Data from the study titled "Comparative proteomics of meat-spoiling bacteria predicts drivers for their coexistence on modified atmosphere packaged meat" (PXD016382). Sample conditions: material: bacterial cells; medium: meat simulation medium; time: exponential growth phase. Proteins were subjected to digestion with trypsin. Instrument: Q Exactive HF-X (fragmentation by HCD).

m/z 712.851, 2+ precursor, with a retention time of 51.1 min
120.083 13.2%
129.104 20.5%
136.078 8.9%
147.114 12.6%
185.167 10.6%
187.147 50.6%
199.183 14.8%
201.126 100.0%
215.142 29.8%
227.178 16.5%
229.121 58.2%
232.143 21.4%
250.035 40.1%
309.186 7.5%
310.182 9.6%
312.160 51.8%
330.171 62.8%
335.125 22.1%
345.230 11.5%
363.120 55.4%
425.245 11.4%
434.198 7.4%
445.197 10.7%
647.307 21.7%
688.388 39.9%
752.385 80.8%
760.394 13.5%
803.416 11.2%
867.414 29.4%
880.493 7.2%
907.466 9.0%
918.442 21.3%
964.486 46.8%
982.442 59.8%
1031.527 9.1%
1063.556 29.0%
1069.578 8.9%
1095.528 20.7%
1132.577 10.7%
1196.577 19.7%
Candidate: DITLDDPYM(+15.99)IGR [99%]
Modifications: oxidation on M9
Molecular formula: C61H97N15O22S
Calculated monoisotopic mass: 1423.6653 Da
Backbone bonds with an ion: 7 of 11
Order taken from the database: D1-I2, P7-M9, G11-R12
Ions assigned: 232.143 is y2 +GR, 345.230 is y3 +I, 752.385 is y6 +PYM(+15.99), 867.414 is y7 +D, 982.442 is y8 +D, 1095.528 is y9 +L, 1196.577 is y10 +T, 229.121 is b2 +DI, 330.171 is b3 +T, 688.388 is y6-CH4SO, 803.416 is y7-CH4SO, 918.442 is y8-CH4SO, 1031.527 is y9-CH4SO, 1132.577 is y10-CH4SO, 312.160 is b3-H2O, 425.245 is b4-H2O, 201.126 is a2, 187.147 is internal-IT-CO, 215.142 is internal-IT, 445.197 is internal-TLDD, 136.078 is Y immonium